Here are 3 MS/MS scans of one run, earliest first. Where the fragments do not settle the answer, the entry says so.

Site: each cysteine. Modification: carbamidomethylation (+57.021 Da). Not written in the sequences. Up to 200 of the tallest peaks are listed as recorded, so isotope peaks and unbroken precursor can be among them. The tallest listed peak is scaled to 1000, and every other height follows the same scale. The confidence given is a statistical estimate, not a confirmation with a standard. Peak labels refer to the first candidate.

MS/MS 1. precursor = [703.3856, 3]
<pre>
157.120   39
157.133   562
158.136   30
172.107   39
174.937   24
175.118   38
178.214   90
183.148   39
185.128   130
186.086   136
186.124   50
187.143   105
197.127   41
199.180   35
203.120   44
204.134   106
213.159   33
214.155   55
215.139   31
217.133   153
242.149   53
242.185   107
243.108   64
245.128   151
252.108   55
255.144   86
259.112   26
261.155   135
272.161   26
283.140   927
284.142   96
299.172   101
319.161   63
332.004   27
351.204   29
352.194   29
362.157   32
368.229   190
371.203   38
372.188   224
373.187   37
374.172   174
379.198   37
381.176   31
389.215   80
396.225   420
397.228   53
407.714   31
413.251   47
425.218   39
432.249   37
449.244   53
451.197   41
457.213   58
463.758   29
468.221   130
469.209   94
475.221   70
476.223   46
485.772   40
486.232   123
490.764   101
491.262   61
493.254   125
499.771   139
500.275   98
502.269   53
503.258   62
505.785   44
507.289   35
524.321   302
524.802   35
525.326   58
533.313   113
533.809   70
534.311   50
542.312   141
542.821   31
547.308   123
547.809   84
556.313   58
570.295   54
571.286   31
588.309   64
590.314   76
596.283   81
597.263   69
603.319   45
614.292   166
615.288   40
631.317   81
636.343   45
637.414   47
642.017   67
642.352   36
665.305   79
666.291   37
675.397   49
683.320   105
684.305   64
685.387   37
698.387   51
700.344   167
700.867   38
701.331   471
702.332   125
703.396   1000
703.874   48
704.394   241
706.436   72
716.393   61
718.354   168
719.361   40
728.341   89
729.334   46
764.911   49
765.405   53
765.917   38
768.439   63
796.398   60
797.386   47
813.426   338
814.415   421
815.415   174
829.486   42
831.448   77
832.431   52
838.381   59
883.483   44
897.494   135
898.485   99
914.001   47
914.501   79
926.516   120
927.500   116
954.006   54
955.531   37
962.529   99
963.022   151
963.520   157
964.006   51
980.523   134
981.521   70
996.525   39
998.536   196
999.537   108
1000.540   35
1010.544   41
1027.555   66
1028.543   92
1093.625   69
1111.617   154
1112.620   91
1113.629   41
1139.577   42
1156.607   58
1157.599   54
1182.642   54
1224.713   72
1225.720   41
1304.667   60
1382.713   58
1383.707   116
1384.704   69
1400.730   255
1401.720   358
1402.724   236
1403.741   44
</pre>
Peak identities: none
Ranked matches: none found

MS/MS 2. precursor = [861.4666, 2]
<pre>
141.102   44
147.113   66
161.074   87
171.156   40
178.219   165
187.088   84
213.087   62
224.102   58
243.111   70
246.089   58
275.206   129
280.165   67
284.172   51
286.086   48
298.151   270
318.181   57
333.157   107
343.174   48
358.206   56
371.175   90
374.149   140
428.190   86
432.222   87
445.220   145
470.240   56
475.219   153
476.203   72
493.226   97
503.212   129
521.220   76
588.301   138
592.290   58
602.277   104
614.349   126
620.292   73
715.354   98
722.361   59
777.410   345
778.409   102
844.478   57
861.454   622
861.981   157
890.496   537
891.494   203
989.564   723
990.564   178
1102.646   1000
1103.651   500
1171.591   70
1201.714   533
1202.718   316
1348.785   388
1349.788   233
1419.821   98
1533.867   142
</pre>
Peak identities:
1102.646: y_9
989.564: y_8
890.496: y_7
1201.714: y_10
1103.651: y_9 13C
1348.785: y_11
777.410: y_6
1202.718: y_10 13C
1349.788: y_11 13C
891.494: y_7 13C
990.564: y_8 13C
1533.867: y_14
374.149: b_5
275.206: y_2
503.212: b_6-18
614.349: y_5
333.157: int. GGAF
602.277: b_7-18
778.409: y_6 13C
715.354: b_8-18
1419.821: y_12
493.226: a_6
161.074: a_2
521.220: b_6
620.292: b_7
147.113: y_1
592.290: a_7
246.089: b_3
318.181: int. AFV
Ranked matches:
  GMGGAFVLVLYD[Dehydrated]EIKK (confidence 0.40)
  GMGGAFVLVLYD[Dehydrated]ELKK (confidence 0.40)
  GMGGAFVLVLYDE[Dehydrated]IKK (confidence 0.10)

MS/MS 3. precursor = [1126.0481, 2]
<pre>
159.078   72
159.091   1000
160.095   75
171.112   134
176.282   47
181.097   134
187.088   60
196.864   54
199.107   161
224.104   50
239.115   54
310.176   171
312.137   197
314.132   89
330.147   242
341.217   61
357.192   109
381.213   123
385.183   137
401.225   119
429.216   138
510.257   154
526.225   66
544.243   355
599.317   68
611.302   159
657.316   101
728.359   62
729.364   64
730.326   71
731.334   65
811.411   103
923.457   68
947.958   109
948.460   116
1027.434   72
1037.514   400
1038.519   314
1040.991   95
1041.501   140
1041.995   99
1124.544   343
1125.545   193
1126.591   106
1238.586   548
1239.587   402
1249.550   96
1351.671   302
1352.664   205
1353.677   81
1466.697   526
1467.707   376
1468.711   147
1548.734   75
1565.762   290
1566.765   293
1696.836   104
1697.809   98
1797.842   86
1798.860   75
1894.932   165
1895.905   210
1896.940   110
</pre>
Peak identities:
159.091: imm W
1238.586: y_11
1466.697: y_13
1239.587: y_11 13C
1037.514: y_9
1467.707: y_13 13C
544.243: int. PTMVD
1038.519: y_9 13C
1351.671: y_12
1566.765: y_14 13C
1565.762: y_14
330.147: int. PTM
1352.664: y_12 13C
312.137: int. PTM-18
310.176: y_2
199.107: int. PT
611.302: y_5
510.257: y_4
1468.711: y_13 13C2
1041.501: y_18(2+) 13C
429.216: int. PTMV
385.183: int. WPT
171.112: b_2
181.097: int. PT-18
381.213: y_3
948.460: y_17(2+) 13C
357.192: b_3
947.958: y_17(2+)
811.411: y_7
1041.995: y_18(2+) 13C2
1040.991: y_18(2+)
314.132: int. SPE
1797.842: y_16
1353.677: y_12 13C2
160.095: imm W 13C
1548.734: y_14-17
1798.860: y_16 13C
Ranked matches:
  AVWPTMVDINSPESLTEAYK (confidence 0.99)

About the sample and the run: In terms of species, the sample is from Homo sapiens. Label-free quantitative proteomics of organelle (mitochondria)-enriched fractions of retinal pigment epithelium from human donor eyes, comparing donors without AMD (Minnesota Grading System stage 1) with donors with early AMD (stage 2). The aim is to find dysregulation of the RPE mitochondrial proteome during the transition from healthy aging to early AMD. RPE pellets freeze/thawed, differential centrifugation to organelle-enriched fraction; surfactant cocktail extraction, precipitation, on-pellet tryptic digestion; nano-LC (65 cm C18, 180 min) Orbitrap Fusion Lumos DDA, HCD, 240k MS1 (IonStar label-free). Recorded for this sample: material: retinal pigment epithelium, organelle-enriched fraction; clinical group: no AMD (Minnesota Grading System stage 1). Proteins were cut into peptides with trypsin. Instrument: Orbitrap Fusion Lumos.